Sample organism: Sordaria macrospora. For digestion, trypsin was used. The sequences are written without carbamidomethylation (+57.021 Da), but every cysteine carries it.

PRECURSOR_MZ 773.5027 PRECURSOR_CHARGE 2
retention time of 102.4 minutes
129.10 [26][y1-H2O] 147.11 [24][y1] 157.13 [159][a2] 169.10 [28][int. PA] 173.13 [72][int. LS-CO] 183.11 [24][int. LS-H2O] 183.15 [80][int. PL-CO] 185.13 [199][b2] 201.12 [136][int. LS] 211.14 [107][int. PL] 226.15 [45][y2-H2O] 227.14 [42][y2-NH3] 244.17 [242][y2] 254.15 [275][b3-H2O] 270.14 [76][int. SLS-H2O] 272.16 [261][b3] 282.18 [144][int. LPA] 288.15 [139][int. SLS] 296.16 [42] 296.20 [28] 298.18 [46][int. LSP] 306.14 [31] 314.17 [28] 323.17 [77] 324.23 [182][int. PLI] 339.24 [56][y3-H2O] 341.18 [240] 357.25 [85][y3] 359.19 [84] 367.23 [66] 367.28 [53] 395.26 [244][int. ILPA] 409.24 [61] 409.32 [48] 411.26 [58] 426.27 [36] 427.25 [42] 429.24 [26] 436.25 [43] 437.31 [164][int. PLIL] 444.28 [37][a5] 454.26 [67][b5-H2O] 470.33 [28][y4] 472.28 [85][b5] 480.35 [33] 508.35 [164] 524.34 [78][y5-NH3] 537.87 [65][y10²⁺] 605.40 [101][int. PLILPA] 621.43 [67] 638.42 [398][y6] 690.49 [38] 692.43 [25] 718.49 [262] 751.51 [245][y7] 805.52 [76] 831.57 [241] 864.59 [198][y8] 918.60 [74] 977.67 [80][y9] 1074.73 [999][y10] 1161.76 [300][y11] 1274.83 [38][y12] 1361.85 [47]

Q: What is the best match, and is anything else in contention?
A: ALSLSPLILPAIIPK
Confidence in the match: 99%

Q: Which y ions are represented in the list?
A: y1, y2, y3, y4, y6, y7, y8, y9, y10, y11 and y12.

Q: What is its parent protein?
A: Uncharacterized protein (SMACR_06486, A0A8S8ZIV4), residues 260 to 274.